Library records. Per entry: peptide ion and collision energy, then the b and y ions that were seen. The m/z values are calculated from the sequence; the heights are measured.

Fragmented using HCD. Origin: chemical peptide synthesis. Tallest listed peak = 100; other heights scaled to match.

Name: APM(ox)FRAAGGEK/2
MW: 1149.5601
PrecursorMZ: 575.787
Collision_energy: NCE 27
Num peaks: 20
147.113 37 y1
169.097 10 b2
276.155 5 y2
333.177 6 y3
390.198 16 y4
409.703 2 b8++
461.235 4 y5
491.742 16 y9++
502.735 17 b10++
532.273 8 y6
540.269 100 y10++
619.302 5 b5
688.374 5 y7
690.339 4 b6
761.376 8 b7
818.398 8 b8
835.442 14 y8
875.419 8 b9
982.477 12 y9
1004.462 43 b10

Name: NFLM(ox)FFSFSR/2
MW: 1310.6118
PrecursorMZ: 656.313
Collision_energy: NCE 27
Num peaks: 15
175.119 11 y1
262.119 63 b2
262.151 12 y2
375.203 62 b3
409.219 7 y3
469.215 6 y7++
496.251 45 y4
522.238 17 b4
525.758 28 y8++
643.320 48 y5
669.307 7 b5
790.388 97 y6
816.375 5 b6
937.424 100 y7
1050.508 75 y8

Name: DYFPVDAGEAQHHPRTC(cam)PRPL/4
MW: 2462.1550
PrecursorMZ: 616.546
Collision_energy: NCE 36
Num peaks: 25
132.102 12 y1
229.155 10 y2
279.098 63 b2
424.224 2 y10+++
426.166 5 b3
482.309 3 y4
490.590 4 y12+++
498.774 28 y8++
533.604 2 y13+++
552.611 9 y14+++
567.303 24 y9++
576.290 17 y15+++
614.632 54 y16+++
635.833 19 y10++
647.655 20 y17+++
680.006 64 y18+++
699.862 11 y11++
729.029 14 y19+++
735.381 29 y12++
743.387 4 y6
799.902 11 y13++
828.413 45 y14++
863.931 52 y15++
921.445 100 y16++
970.979 31 y17++

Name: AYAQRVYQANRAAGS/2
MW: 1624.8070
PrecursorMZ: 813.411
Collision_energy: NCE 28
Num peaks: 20
163.071 7 y2
235.108 24 b2
305.146 8 y4
306.145 8 b3
575.290 15 y6
590.305 18 b5
646.327 29 y7
661.342 100 b11++
689.373 24 b6
696.361 17 y13++
696.860 26 b12++
732.379 27 b13++
760.889 59 b14++
774.385 26 y8
852.436 21 b7
937.449 51 y9
980.495 24 b8
1036.517 41 y10
1051.532 29 b9
1165.575 13 b10

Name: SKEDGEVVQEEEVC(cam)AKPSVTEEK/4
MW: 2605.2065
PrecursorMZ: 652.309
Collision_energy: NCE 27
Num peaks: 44
147.113 2 y1
216.134 4 b2
276.155 6 y2
323.638 2 b6++
345.177 2 b3
373.172 11 b7++
383.525 1 y10+++
395.203 3 y7++
405.198 1 y3
416.548 1 y11+++
422.706 9 b8++
459.251 2 y8++
460.204 4 b4
486.735 6 b9++
494.769 3 y9++
506.246 3 y4
517.225 2 b5
551.257 4 b10++
574.784 18 y10++
588.277 14 y15+++
605.314 1 y5
615.778 1 b11++
621.300 10 y16+++
624.319 17 y11++
646.268 35 b6
688.840 21 y12++
692.346 2 y6
745.336 100 b7
753.361 43 y13++
789.399 19 y7
817.883 82 y14++
844.405 32 b8
881.912 68 y15++
917.494 3 y8
931.446 13 y16++
972.463 6 b9
988.531 3 y9
1101.506 2 b10
1101.515 2 b20++
1148.562 4 y10
1230.548 1 b11
1230.558 1 b22++
1247.630 1 y11
1359.591 1 b12

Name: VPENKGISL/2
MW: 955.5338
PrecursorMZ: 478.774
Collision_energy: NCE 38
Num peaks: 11
132.102 66 y1
197.128 16 b2
219.134 100 y2
326.171 4 b3
389.239 4 y4
429.240 81 y8++
517.334 32 y5
625.330 10 b6
631.377 40 y6
760.420 49 y7
857.473 24 y8

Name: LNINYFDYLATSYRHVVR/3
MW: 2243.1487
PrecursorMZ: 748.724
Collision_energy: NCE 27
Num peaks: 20
175.119 5 y1
228.134 76 b2
274.187 1 y2
341.218 8 b3
455.261 3 b4
458.759 1 y7++
509.283 1 y8++
510.315 2 y4
544.802 6 y9++
601.344 4 y10++
618.325 4 b5
682.875 22 y11++
740.389 31 y12++
813.923 68 y13++
880.420 1 b7
895.455 62 y14++
936.457 1 b15++
952.476 100 y15++
1009.018 61 y16++
1066.040 14 y17++

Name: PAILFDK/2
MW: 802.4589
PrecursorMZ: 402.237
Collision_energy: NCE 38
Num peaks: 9
147.113 64 y1
169.097 100 b2
262.140 93 y2
282.181 46 b3
395.265 7 b4
409.208 82 y3
522.292 48 y4
635.376 16 y5
706.413 21 y6

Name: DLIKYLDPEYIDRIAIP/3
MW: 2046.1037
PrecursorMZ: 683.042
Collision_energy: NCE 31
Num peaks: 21
116.071 100 y1
229.118 20 b2
229.155 7 y2
342.202 9 b3
470.297 3 b4
479.766 3 b8++
633.361 12 b5
684.404 4 y6
746.445 7 b6
797.488 7 y7
817.925 6 b13++
853.462 4 y14++
861.472 24 b7
874.467 7 b14++
909.985 18 b15++
910.004 18 y15++
960.551 7 y8
966.527 5 b16++
966.546 5 y16++
1087.567 5 b9
1089.594 2 y9

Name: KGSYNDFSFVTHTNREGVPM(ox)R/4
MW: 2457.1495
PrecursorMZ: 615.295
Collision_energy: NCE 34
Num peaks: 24
175.119 59 y1
186.124 4 b2
273.156 6 b3
333.148 7 b6++
404.868 8 y10+++
419.207 11 y3
436.219 8 b4
438.551 14 y11+++
450.198 9 b8++
487.745 7 y8++
538.269 23 y9++
549.607 7 y14+++
550.262 10 b5
575.297 37 y5
606.799 46 y10++
657.323 100 y11++
665.289 64 b6
706.857 38 y12++
780.391 22 y13++
812.357 21 b7
823.907 28 y14++
897.441 9 y15++
899.389 34 b8
1046.458 21 b9